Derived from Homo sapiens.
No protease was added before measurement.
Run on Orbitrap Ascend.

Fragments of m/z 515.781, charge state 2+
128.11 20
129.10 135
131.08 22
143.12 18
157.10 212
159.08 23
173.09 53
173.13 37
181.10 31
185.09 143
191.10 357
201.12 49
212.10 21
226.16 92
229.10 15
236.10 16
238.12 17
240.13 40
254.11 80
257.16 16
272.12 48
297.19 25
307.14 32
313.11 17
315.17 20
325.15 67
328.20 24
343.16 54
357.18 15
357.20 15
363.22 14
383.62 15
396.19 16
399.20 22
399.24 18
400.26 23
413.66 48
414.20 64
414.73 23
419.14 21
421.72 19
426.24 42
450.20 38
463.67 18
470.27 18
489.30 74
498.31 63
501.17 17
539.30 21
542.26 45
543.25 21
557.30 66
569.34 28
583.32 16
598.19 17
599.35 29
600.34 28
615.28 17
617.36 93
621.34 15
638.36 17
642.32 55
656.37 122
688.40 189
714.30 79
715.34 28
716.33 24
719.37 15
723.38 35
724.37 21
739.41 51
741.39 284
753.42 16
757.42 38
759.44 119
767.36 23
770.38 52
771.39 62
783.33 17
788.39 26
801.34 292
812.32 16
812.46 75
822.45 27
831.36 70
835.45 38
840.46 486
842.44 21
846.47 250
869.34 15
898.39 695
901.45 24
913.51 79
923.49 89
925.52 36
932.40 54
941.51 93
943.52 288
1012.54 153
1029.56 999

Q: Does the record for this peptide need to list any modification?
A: No.

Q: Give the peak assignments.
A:
m/z 131.08: internal-SA-CO
m/z 157.10: a2
m/z 159.08: internal-SA
m/z 173.09: y2-H2O
m/z 173.13: internal-VT-CO
m/z 185.09: b2
m/z 191.10: y2
m/z 201.12: internal-VT
m/z 254.11: b3-H2O
m/z 257.16: internal-QK
m/z 272.12: b3
m/z 315.17: a4
m/z 325.15: b4-H2O
m/z 328.20: internal-AQK
m/z 343.16: b4
m/z 396.19: b5-H2O
m/z 399.24: internal-AAQK
m/z 400.26: internal-KAVT
m/z 414.20: b5
m/z 414.73: y9-H2O^2
m/z 489.30: y5
m/z 542.26: b6
m/z 583.32: internal-PSAAQK
m/z 599.35: y6-H2O
m/z 617.36: y6
m/z 688.40: y7
m/z 723.38: b8-H2O
m/z 724.37: b8-NH3
m/z 741.39: b8
m/z 759.44: y8
m/z 812.46: a9
m/z 822.45: b9-H2O
m/z 840.46: b9
m/z 846.47: y9
m/z 913.51: a10
m/z 923.49: b10-H2O
m/z 941.51: b10
m/z 943.52: y10

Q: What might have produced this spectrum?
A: SPSAAQKAVTA, very strong

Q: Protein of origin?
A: RNA-binding motif, single-stranded-interacting protein 2 (RBMS2, Q15434), residues 106 to 116.

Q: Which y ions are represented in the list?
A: y2, y5, y6, y7, y8, y9 and y10.

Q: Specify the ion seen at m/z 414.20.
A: That peak, m/z 414.20, is b5: the first 5 residues (SPSAA), charge 1+.